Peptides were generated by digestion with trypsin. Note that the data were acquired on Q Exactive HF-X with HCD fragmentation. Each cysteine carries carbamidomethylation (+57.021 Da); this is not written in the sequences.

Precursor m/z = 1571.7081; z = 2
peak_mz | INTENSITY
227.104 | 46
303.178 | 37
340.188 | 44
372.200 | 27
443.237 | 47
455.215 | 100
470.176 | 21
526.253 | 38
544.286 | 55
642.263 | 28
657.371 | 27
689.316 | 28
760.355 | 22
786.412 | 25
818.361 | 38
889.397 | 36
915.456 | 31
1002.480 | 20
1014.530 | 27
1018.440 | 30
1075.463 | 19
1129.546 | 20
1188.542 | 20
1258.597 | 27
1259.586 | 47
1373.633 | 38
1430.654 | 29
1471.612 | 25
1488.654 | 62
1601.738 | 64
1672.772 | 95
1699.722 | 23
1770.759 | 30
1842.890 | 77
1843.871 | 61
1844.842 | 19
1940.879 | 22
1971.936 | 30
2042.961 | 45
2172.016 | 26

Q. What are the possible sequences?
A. AIPELDAYEAEGLALDDEDVEELTAS[Phospho]QR - 0.98

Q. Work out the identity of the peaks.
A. 455.215 is internal PELD, 1672.772 is y15-H3PO4, 1842.890 is y17-H3PO4, 1601.738 is y14-H3PO4, 1488.654 is y13-H3PO4, 544.286 is y5-H3PO4, 443.237 is y4-H3PO4, 1259.586 is b12, 227.104 is internal PE, 2042.961 is y19-H3PO4, 340.188 is internal IPE, 526.253 is internal PELDA, 1373.633 is y12-H3PO4, 303.178 is y2, 915.456 is y8-H3PO4, 1770.759 is y15, 1971.936 is y18-H3PO4, 1430.654 is y26-H3PO4++, 689.316 is internal PELDAY, 642.263 is y5, 1258.597 is y11-H3PO4, 372.200 is y3-H3PO4, 1014.530 is y9-H3PO4, 657.371 is y6-H3PO4, 2172.016 is y20-H3PO4, 1471.612 is y12, 786.412 is y7-H3PO4, 1699.722 is y14, 1940.879 is y17, 470.176 is y3, 1002.480 is b9, 1129.546 is y10-H3PO4

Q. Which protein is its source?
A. DNA replication licensing factor MCM2 (MCM2, P49736), residues 83 to 110.

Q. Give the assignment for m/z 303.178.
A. For m/z 303.178, the assignment is y2: the last 2 residues (QR), charge 1+.

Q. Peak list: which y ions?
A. y2, y3, y5, y12, y14, y15 and y17.